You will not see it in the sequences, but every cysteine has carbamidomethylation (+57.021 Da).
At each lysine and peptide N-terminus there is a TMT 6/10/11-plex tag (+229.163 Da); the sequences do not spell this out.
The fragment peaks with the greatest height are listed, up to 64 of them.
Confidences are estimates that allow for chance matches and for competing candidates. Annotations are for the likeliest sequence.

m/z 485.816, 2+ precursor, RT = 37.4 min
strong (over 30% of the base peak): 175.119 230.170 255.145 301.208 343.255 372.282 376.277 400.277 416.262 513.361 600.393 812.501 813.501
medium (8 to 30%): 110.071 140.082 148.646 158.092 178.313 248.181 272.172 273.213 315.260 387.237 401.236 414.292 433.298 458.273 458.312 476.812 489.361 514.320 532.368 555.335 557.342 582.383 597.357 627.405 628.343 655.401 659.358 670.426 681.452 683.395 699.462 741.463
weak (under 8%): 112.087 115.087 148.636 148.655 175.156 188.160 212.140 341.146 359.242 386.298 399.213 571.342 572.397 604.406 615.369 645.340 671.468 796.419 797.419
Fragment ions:
- y1, 175.119
- y2, 272.172
- y4, 458.273
- y5, 557.342
- y6, 670.426
- b1, 301.208
- b2, 414.292
- b3, 513.361
- b4, 600.393
- b5, 699.462
- y1-17, 158.092
- y2-17, 255.145
- b4-18, 582.383
- b5-18, 681.452
- a1, 273.213
- a2, 386.298
- a4, 572.397
- a5, 671.468
- prec-18^2, 476.812
- imm R-17, 112.087
- tag ion, 230.170
Plausible peptides: {"ALVSVPR": "99%"}
Calculated mass: 969.6174 Da
Cleavages seen: 6 of 6
Neutral mass: 969.617 Da
Order not shown by the fragments: none

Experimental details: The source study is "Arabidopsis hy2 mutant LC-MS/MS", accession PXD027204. The specimen is from Arabidopsis thaliana. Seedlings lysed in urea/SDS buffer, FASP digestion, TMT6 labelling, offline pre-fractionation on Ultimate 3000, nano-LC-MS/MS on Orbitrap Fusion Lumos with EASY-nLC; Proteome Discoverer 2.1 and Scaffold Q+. Sample details: strain: Col-4; material: seedlings; genotype: wild type; medium: half-strength Murashige and Skoog, 1% sucrose, agar; fraction: 5. The digestion used trypsin. The spectra come from Orbitrap Fusion Lumos, and fragmentation was by HCD.